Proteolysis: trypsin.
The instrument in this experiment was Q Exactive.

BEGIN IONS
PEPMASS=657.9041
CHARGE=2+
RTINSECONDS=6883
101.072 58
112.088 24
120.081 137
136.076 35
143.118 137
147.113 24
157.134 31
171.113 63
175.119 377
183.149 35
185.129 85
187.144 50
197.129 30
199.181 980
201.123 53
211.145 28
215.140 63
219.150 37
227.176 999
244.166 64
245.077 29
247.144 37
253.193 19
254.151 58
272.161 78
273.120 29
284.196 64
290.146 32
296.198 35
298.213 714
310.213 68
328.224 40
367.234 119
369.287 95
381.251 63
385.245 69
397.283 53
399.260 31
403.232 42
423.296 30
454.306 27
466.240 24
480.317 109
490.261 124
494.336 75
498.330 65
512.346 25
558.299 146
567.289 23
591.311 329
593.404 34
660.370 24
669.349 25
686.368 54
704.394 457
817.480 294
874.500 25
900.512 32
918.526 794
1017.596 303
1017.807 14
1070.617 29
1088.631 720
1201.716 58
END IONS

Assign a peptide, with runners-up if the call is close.
ILAVTILTSLDR
Estimated confidence: 99%

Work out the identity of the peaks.
- y(1), 175.119
- y(2), 290.146
- y(3), 403.232
- y(4), 490.261
- y(5), 591.311
- y(6), 704.394
- y(7), 817.480
- y(8), 918.526
- y(9), 1017.596
- y(10), 1088.631
- y(11), 1201.716
- b(2), 227.176
- b(3), 298.213
- b(4), 397.283
- b(5), 498.330
- y(2)-NH3, 273.120
- y(8)-H2O, 900.512
- y(10)-H2O, 1070.617
- b(5)-H2O, 480.317
- b(6)-H2O, 593.404
- a(2), 199.181
- a(4), 369.287
- internal-AV-CO, 143.118
- internal-LA-CO, 157.134
- internal-AV, 171.113
- internal-LA, 185.129
- internal-TI-CO, 187.144
- internal-TI-H2O, 197.129
- internal-VT, 201.123
- internal-TI, 215.140
- internal-AVT-H2O, 254.151
- internal-AVT, 272.161
- internal-LAV, 284.196
- internal-TIL-H2O, 310.213
- internal-TIL, 328.224
- internal-LAVT, 385.245
- Imm-R-NH3, 112.088

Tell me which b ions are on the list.
b2, b3, b4 and b5.

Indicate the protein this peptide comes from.
Orotidine 5'-phosphate decarboxylase (pyrF, A1AY33), residues 112 to 123.